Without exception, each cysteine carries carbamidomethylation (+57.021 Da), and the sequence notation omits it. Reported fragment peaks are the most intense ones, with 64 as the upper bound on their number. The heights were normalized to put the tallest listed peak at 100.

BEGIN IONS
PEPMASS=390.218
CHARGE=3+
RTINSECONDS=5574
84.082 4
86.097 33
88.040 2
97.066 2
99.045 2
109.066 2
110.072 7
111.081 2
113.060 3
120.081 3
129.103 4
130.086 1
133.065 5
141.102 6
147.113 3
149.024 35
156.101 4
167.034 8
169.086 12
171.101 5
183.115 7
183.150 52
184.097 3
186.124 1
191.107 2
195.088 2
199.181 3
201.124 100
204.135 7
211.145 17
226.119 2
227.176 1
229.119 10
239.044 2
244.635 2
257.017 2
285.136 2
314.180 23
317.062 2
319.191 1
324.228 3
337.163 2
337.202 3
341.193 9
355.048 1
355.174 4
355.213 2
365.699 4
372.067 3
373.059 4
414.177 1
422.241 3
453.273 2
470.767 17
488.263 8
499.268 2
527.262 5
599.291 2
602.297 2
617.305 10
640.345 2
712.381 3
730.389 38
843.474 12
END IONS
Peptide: DLPILEFHGK
Assignment confidence: 0.99
Mods: none
Molecular formula: C55H85N13O15
Monoisotopic mass: 1167.6288 Da
Matched intensity: 76%
Source protein: ATP-dependent RNA helicase MSS116, mitochondrial (MSS116, P15424)
Organism: Saccharomyces cerevisiae
Neutral mass: 1167.632 Da
Residues the ladder does not order: D1-L2
Annotation:
- imm(K-17), 84.08
- imm(L/I), 86.10
- a1, 88.04
- imm(H), 110.07
- imm(F), 120.08
- y1-18, 129.10
- y1-17, 130.09
- y1, 147.11
- y3^2, 171.10
- int. LP-28, 183.15
- y2-18, 186.12
- int. HG, 195.09
- int. IL-28, 199.18
- a2, 201.12
- y2, 204.14
- int. LP, 211.15
- int. IL, 227.18
- b2, 229.12
- y4^2, 244.64
- int. FH, 285.14
- y8^3, 314.18
- int. LPI, 324.23
- y3, 341.19
- y6^2, 365.70
- int. EFH, 414.18
- y7^2, 422.24
- int. PILE, 453.27
- y8^2, 470.77
- y4, 488.26
- int. LEFH, 527.26
- y5-18, 599.29
- y5, 617.31
- y6-18, 712.38
- y6, 730.39
- y7, 843.47

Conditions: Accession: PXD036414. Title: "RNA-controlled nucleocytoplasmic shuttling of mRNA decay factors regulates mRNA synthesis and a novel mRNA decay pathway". Taxon: Saccharomyces cerevisiae. Recorded for this sample: treatment: anti-FLAG pull-down (bait Xrn1-FLAG); extract: SDS-PAGE in-gel tryptic digest. Digestion: trypsin. These are HCD spectra acquired on Q Exactive.